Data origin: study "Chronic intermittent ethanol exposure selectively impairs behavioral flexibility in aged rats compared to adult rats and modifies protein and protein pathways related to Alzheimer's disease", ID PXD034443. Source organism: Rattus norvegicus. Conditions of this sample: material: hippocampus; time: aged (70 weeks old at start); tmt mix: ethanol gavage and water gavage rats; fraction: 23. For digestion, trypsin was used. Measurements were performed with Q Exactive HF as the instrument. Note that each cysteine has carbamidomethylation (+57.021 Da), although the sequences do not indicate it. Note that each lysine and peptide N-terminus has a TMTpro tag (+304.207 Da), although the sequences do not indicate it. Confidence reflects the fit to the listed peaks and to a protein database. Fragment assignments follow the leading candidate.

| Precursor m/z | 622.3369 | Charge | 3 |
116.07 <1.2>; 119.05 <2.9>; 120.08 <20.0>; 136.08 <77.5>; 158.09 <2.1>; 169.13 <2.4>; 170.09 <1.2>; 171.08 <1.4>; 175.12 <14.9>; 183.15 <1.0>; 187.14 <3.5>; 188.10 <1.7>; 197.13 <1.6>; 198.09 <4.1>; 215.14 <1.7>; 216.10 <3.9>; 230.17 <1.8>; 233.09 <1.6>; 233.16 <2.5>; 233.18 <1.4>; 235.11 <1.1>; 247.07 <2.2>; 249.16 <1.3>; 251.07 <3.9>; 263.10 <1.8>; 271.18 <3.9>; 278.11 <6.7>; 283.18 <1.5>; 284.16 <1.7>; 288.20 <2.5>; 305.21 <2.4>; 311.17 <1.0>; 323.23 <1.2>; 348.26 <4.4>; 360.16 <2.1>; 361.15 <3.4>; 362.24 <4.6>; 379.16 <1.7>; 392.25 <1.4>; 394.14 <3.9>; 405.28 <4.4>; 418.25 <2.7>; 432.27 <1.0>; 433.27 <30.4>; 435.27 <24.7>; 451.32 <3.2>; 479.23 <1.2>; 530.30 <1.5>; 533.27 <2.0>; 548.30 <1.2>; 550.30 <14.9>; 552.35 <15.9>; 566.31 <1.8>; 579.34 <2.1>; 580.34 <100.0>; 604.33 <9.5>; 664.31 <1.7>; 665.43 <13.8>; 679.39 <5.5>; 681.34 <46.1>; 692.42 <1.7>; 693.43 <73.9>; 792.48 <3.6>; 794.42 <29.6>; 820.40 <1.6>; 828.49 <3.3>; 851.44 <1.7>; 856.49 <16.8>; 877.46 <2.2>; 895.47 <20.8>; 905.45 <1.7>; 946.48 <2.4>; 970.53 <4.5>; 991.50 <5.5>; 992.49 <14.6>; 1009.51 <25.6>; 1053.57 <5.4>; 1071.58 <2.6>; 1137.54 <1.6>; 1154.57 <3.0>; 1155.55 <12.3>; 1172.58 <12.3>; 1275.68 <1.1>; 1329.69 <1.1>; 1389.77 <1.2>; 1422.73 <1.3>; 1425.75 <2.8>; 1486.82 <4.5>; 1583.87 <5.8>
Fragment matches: 175.12: y1, 288.20: y2, 435.27: y3, 550.30: y4, 681.34: y5, 794.42: y6, 895.47: y7, 1009.51: y8, 1172.58: y9, 362.24: b1, 433.27: b2, 580.34: b3, 693.43: b4, 856.49: b5, 970.53: b6, 1071.58: b7, 158.09: y1-NH3, 271.18: y2-NH3, 418.25: y3-NH3, 533.27: y4-NH3, 664.31: y5-NH3, 877.46: y7-H2O, 991.50: y8-H2O, 992.49: y8-NH3, 1154.57: y9-H2O, 1155.55: y9-NH3, 1053.57: b7-H2O, 405.28: a2, 552.35: a3, 665.43: a4, 828.49: a5, 187.14: internal-TL-CO, 188.10: internal-NT-CO, 197.13: internal-TL-H2O, 198.09: internal-NT-H2O, 215.14: internal-TL, 216.10: internal-NT, 235.11: internal-DF-CO, 247.07: internal-MD, 263.10: internal-DF, 278.11: internal-YN, 360.16: internal-LMD, 361.15: internal-YNT-H2O, 379.16: internal-YNT, 394.14: internal-MDF, 120.08: imm(F), 136.08: imm(Y), 305.21: whole tag
Leading candidate: GAFIYNTLMDFIR
Est. probability: 0.99
Runners-up: none
Molecular formula: C81[13C]7H134N18[15N]2O22S
Theoretical neutral mass: 1863.9878 Da
Explained intensity: 88%
Bond coverage: 12 of 12
Source protein: threonine--tRNA ligase (Tars3, A0A8I6AAW1)
Taxon: Rattus norvegicus
Observed mass: 1863.989 Da
Order taken from the database: none